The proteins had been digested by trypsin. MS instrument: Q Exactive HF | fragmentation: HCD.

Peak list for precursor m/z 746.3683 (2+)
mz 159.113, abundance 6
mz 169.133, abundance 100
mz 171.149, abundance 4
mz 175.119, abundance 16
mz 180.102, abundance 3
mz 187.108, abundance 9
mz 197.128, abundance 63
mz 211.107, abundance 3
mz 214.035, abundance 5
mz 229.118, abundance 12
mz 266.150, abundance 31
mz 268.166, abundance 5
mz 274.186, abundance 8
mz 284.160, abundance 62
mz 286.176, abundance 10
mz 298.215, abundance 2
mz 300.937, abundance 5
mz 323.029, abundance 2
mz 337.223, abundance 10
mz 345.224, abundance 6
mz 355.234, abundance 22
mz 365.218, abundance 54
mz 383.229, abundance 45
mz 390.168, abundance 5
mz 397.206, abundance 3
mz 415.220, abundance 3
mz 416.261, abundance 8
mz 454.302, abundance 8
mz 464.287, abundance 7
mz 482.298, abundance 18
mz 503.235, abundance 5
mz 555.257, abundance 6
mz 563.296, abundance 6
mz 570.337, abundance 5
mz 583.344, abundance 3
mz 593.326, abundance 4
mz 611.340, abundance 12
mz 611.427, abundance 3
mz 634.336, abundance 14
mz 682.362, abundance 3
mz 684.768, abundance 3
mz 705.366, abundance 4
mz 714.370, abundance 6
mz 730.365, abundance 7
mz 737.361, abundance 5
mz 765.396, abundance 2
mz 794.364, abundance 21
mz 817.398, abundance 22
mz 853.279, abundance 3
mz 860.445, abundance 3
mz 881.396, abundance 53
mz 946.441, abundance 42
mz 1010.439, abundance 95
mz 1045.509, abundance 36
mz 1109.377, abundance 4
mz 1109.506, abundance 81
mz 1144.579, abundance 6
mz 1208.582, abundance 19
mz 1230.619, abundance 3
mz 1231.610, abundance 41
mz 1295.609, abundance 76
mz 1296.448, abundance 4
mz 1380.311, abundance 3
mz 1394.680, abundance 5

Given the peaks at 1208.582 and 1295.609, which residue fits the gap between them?
Gap of 87.027 observed, consistent with residue mass 87.032 for serine (S).

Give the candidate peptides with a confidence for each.
PVSVVESC[Carbamidomethyl]AM[Oxidation]AAVR
Confidence in the match: very strong, 99%

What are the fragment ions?
int VS-CO 159.113, a2 169.133, y1 175.119, int VS 187.108, b2 197.128, int VE-H2O 211.107, int VE 229.118, b3-H2O 266.150, int VSV-H2O 268.166, y2 274.186, b3 284.160, int VSV 286.176, y3 345.224, a4 355.234, b4-H2O 365.218, b4 383.229, int SVVE 415.220, y4 416.261, a5 454.302, b5-H2O 464.287, b5 482.298, y10^2 555.257, y5 563.296, y6-CH4SO 570.337, a6 583.344, b6-H2O 593.326, b6 611.340, y6 634.336, parent-CH4SO^2 714.370, y7-CH4SO 730.365, parent-H2O^2 737.361, y7 794.364, y8-CH4SO 817.398, y8 881.396, y9-CH4SO 946.441, y9 1010.439, y10-CH4SO 1045.509, y10 1109.506, y11-CH4SO 1144.579, y11 1208.582, y12-CH4SO 1231.610, y12 1295.609, y13 1394.680

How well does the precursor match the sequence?
The expected m/z is 746.3683, making the error -0.1 ppm.

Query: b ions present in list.
b2, b3, b4, b5 and b6.